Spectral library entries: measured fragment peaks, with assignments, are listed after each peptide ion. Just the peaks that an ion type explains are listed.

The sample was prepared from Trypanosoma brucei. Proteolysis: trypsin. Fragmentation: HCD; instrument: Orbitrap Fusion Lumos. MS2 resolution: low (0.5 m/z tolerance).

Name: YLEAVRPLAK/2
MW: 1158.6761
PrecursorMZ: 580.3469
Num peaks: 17
129.12 27 y1-H2O
147.14 24 y1
249.17 100 a2
277.17 30 b2
406.19 13 b3
428.24 10 y4
442.40 21 y8++
477.35 15 b4
584.48 13 y5
683.46 19 y6
684.37 10 y6 M+1
754.53 40 y7
865.59 11 y8-H2O
883.62 97 y8
884.64 50 y8 M+1
996.69 17 y9
997.69 13 y9 M+1
Confidence in the match: 0.99

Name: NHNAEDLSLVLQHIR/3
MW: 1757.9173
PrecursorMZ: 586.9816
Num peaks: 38
175.23 29 y1
213.26 13 y3++
252.22 35 b2
288.31 16 y2
333.92 17 y5++
341.27 11 b6++
366.25 10 b3
383.33 14 y6++
408.27 9 y3-NH3
425.32 34 y3
426.33 10 y3 M+1
432.26 10 b8-H2O++
437.33 16 b4
440.17 12 y7++
441.33 16 b8++
536.40 11 y4-NH3
553.39 57 y4
554.40 17 y4 M+1
566.32 12 b5
664.31 13 b6-NH3
666.46 100 y5
667.44 36 y5 M+1
681.34 38 b6
682.33 15 b6 M+1
765.55 68 y6
766.50 30 y6 M+1
794.40 19 b7
863.47 39 b8-H2O
864.43 25 b8-H2O M+1
878.66 23 y7
879.66 13 y7 M+1
881.44 26 b8
882.41 10 b8 M+1
965.61 25 y8
966.63 15 y8 M+1
976.48 13 b9-H2O
977.50 9 b9-H2O M+1
994.53 10 b9
Confidence in the match: 0.99

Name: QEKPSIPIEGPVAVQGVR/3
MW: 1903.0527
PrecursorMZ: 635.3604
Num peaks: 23
175.19 26 y1
331.26 22 y3
368.30 22 b3-H2O
391.00 21 b7++
413.47 39 y8++
442.22 19 y9++ or y4-NH3
459.32 36 y4
483.28 16 b4
558.40 53 y5
559.37 19 y5 M+1
629.45 100 y6
630.41 41 y6 M+1
666.42 37 b6-NH3
683.46 25 b6
728.54 27 y7
825.59 78 y8
826.57 40 y8 M+1
882.63 94 y9
883.59 47 y9 M+1
993.60 15 y10-H2O
1011.66 78 y10
1012.61 50 y10 M+1
1124.68 14 y11
Confidence in the match: 0.99

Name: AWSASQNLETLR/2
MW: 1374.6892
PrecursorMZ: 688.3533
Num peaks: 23
158.12 13 y1-NH3
159.14 41 immonium W
175.19 28 y1
230.17 44 a2
258.12 43 b2
288.26 12 y2
327.21 16 b3-H2O
345.19 13 b3
389.31 16 y3
398.23 10 b4-H2O
503.29 11 b5
518.37 21 y4
631.42 18 y5
745.48 25 y6
746.37 11 y6 M+1
873.54 17 y7
960.56 49 y8
961.60 22 y8 M+1
1031.61 34 y9
1032.61 17 y9 M+1
1101.62 10 y10-NH3
1118.70 100 y10
1119.66 51 y10 M+1
Confidence in the match: 0.99

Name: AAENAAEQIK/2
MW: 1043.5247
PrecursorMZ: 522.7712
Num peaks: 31
115.18 94 a2
129.19 19 y1-H2O
143.13 100 b2
147.19 34 y1
242.20 7 y2-H2O
244.16 20 a3
260.24 25 y2
272.23 20 b3
368.22 13 b4-H2O
369.19 20 b4-NH3
370.28 22 y3-H2O
386.22 18 b4
388.30 27 y3
440.23 9 b5-NH3
457.28 12 b5
499.36 20 y4-H2O
517.38 56 y4
518.32 13 y4 M+1
588.41 95 y5
589.38 25 y5 M+1
659.46 69 y6
660.44 24 y6 M+1
756.41 22 y7-NH3
773.52 84 y7
774.49 35 y7 M+1
884.50 16 y8-H2O
885.51 25 y8-NH3
886.45 8 y8-NH3 M+1
902.53 49 y8
903.51 23 y8 M+1
973.48 7 y9
Confidence in the match: 0.99

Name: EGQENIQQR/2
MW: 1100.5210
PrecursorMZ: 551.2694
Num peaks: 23
169.05 21 b2-H2O
175.07 39 y1
286.17 12 y2-NH3
297.13 66 b3-H2O
303.24 46 y2
315.17 11 b3
413.23 11 y3-H2O
414.23 27 y3-NH3
426.20 17 b4-H2O
431.29 100 y3
432.29 22 y3 M+1
487.24 55 y8++
527.31 7 y4-NH3
540.27 8 b5-H2O
544.36 48 y4
545.35 12 y4 M+1
641.40 10 y5-NH3
653.36 9 b6-H2O
658.42 69 y5
659.39 27 y5 M+1
787.48 64 y6
788.43 24 y6 M+1
972.44 7 y8
Confidence in the match: 0.99